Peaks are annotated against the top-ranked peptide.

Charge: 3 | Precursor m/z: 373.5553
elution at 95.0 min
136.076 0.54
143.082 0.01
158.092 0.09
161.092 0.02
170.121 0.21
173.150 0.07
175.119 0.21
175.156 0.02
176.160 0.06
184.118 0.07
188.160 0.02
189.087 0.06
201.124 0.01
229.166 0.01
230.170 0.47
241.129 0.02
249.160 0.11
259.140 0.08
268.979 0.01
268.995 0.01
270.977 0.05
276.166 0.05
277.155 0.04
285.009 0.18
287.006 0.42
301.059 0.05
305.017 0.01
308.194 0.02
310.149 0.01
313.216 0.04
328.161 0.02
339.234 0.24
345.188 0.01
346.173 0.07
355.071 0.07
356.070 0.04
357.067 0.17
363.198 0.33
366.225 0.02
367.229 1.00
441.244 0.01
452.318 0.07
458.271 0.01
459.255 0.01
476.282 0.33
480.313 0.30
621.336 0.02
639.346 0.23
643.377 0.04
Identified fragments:
| m/z | ion |
|---|---|
| 367.229 | b1+ |
| 136.076 | Imm-Y |
| 230.170 | tag ion |
| 363.198 | y3+ |
| 476.282 | y4+ |
| 480.313 | b2+ |
| 339.234 | a1+ |
| 639.346 | y5+ |
| 175.119 | y1+ |
| 249.160 | internal IY-CO |
| 158.092 | y1-NH3+ |
| 259.140 | y2-NH3+ |
| 346.173 | y3-NH3+ |
| 452.318 | a2+ |
| 184.118 | b1++ |
| 189.087 | internal ST |
| 276.166 | y2+ |
| 643.377 | b3+ |
| 277.155 | internal IY |
| 161.092 | internal ST-CO |
| 621.336 | y5-H2O+ |
| 458.271 | y4-H2O+ |
| 459.255 | y4-NH3+ |
| 345.188 | y3-H2O+ |
| 201.124 | internal LS |
Top candidate: [TMT6plex]-HIYLSTR
ID confidence: 99%
Lower-ranked matches: none found
Molecular formula: C48[13C]4H84N13[15N]O13; Theoretical neutral mass: 1117.6447 Da; Explained intensity: 74%; Cleavages seen: 6 of 6; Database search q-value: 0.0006; Source protein: NADH-cytochrome b5 reductase 1 (CYB5R1, Q9UHQ9); Measured neutral mass: 1117.644 Da; Order not fixed by the main ion series: none

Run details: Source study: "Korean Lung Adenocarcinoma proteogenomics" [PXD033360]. Biological source: Homo sapiens. The digesting enzyme was trypsin. Acquisition: HCD on Q Exactive.